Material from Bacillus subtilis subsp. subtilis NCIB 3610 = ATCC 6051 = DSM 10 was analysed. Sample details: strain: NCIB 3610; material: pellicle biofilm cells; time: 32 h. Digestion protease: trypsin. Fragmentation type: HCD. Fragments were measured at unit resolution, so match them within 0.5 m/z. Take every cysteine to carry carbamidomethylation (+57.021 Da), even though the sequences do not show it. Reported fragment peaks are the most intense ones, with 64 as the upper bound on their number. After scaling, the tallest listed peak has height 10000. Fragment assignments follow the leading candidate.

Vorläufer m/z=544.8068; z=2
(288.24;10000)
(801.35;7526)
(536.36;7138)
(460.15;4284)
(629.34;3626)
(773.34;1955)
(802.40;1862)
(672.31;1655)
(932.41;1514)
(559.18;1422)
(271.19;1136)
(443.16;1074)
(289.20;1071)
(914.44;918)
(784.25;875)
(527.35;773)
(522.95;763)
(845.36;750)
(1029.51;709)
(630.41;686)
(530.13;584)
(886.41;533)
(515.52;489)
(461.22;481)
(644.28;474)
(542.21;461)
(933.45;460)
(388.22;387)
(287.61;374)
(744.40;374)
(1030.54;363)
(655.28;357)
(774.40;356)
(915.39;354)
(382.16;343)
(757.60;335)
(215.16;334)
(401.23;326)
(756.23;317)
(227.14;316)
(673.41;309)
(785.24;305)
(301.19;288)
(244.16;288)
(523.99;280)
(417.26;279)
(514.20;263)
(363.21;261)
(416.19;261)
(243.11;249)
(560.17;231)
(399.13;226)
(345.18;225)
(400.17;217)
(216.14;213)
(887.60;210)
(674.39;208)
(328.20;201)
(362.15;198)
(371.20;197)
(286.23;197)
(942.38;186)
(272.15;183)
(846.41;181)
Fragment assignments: 288.24 (y2 +IR); 417.26 (y3 +E); 629.34 (y5 +VL); 744.40 (y6 +D); 845.36 (y7 +T); 932.41 (y8 +S); 244.16 (b2 +RS); 345.18 (b3 +T); 460.15 (b4 +D); 559.18 (b5 +V); 672.31 (b6 +L); 801.35 (b7 +E); 914.44 (b8 +I); 399.13 (y3-H2O); 227.14 (b2-NH3); 328.20 (b3-NH3); 443.16 (b4-NH3); 542.21 (b5-NH3); 655.28 (b6-NH3); 784.25 (b7-NH3); 644.28 (a6); 773.34 (a7); 886.41 (a8); 271.19 (y2-NH3 or b5-H2O++); 461.22 (b4 M+1); 560.17 (b5 M+1); 630.41 (y5 M+1); 673.41 (b6 M+1); 785.24 (b7-NH3 M+1); 802.40 (b7 M+1); 846.41 (y7 M+1); 933.45 (y8 M+1)
Ranking:
#1 RSTDVLEIR, probability 0.99
Molecular formula: C45H81N15O16 | Cleavages seen: 8 of 8 | Species: Bacillus subtilis | Observed mass: 1087.599 Da